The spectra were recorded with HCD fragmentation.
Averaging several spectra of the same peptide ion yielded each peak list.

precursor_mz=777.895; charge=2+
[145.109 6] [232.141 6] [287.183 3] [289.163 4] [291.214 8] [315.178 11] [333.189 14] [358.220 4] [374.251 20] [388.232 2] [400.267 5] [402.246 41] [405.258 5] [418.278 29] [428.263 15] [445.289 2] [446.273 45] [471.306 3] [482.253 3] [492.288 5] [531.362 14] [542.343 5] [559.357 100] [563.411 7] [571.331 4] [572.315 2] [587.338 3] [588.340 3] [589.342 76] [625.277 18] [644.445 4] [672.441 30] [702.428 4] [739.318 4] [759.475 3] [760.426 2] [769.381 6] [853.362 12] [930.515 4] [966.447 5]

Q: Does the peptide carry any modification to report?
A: Yes. To report: an iTRAQ 4-plex tag on the N-terminus and an iTRAQ 4-plex tag on K11.

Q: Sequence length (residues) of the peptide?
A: 11 residues in total.

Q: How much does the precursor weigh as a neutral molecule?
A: Multiplying (m/z − 1.00728) by 2 gives a neutral mass of 1553.775 Da.

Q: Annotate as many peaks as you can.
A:
m/z 291.214: y1
m/z 405.258: y2
m/z 492.288: y3
m/z 589.342: y4
m/z 702.428: y5
m/z 930.515: y7
m/z 625.277: b4
m/z 739.318: b5
m/z 853.362: b6
m/z 966.447: b7
m/z 388.232: y2-17
m/z 571.331: y4-18
m/z 572.315: y4-17
m/z 482.253: a3
m/z 769.381: prec-17(2+)
m/z 145.109: cleaved tag

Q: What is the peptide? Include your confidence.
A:
1. [iTRAQ4plex]-MSFDNNIPSNK[iTRAQ4plex]	secure

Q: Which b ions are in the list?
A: b4, b5, b6 and b7.